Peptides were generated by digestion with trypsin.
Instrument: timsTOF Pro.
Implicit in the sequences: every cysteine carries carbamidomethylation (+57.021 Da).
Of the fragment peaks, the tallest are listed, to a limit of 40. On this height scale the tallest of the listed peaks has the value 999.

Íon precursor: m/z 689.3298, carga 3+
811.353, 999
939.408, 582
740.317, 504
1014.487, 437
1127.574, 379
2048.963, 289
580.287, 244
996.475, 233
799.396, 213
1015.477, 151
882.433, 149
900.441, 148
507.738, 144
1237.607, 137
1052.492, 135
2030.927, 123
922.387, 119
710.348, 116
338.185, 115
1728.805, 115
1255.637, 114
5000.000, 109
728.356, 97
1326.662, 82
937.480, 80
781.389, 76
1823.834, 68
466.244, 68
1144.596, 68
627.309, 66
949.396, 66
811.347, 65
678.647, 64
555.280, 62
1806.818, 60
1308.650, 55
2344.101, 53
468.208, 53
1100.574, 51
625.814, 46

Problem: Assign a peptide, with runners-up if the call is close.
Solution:
* KNPESATATNLQACNQYR 99%

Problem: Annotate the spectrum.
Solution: [(338.185, "y2"), (466.244, "y3"), (507.738, "b10++"), (555.280, "b11-H2O++"), (580.287, "y4"), (627.309, "b6"), (710.348, "b7-H2O"), (728.356, "b7"), (740.317, "y5"), (781.389, "b8-H2O"), (799.396, "b8"), (811.353, "y6"), (882.433, "b9-H2O"), (900.441, "b9"), (922.387, "y7-NH3"), (939.408, "y7"), (996.475, "b10-H2O"), (1014.487, "b10"), (1052.492, "y8"), (1127.574, "b11"), (1237.607, "b12-H2O"), (1255.637, "b12"), (1308.650, "b13-H2O"), (1326.662, "b13"), (1728.805, "b16"), (1806.818, "y16-NH3"), (1823.834, "y16")]

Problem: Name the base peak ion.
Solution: The annotation at m/z 811.353 is y6, which stands for the last 6 residues (ACNQYR), charge 1+.

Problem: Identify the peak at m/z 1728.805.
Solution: m/z 1728.805 is b16: the first 16 residues (KNPESATATNLQACNQ), charge 1+.